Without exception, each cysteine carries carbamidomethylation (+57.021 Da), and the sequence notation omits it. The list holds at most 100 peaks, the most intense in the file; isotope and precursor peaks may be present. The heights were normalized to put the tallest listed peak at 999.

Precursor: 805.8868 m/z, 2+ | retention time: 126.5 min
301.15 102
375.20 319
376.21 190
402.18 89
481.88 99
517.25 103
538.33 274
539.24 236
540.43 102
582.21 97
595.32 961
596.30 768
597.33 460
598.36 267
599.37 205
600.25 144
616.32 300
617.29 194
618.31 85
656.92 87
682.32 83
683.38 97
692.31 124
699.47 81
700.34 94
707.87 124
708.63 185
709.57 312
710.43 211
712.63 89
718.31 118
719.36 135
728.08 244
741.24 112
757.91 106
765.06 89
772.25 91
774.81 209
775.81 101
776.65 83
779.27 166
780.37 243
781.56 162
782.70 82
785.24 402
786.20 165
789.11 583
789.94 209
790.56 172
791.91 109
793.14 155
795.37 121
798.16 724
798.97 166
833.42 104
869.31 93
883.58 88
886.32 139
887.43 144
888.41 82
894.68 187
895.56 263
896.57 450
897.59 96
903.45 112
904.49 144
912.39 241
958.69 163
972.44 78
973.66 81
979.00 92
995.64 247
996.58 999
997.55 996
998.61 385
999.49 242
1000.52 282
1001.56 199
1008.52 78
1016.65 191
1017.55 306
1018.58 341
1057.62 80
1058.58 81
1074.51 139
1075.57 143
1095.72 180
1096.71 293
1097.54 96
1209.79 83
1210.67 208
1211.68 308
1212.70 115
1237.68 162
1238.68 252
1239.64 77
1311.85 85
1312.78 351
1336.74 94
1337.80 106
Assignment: NDATDVTDALGYVTR (confident)
Mods: none
Error: +0.4 ppm
Backbone bonds with an ion: 8 of 14
Precursor neutral mass: 1609.759 Da
Cleavage: one end was not made by the enzyme
Order not fixed by the main ion series: N1-A3, T7-A9, V13-R15
Ion assignments:
375.20 → y3+
538.33 → y4+
595.32 → y5+
995.64 → y9+
301.15 → b3+
402.18 → b4+
517.25 → b5+
616.32 → b6+
903.45 → b9+
700.34 → b7-NH3+
886.32 → b9-NH3+

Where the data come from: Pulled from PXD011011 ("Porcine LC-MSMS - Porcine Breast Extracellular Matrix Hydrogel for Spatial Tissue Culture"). This sample is of Sus scrofa domesticus origin. Sample conditions: material: decellularized breast fatty tissue extracellular matrix. Proteins were proteolysed with trypsin. Run on LTQ Orbitrap Elite. Fragment tolerance: 0.5 m/z.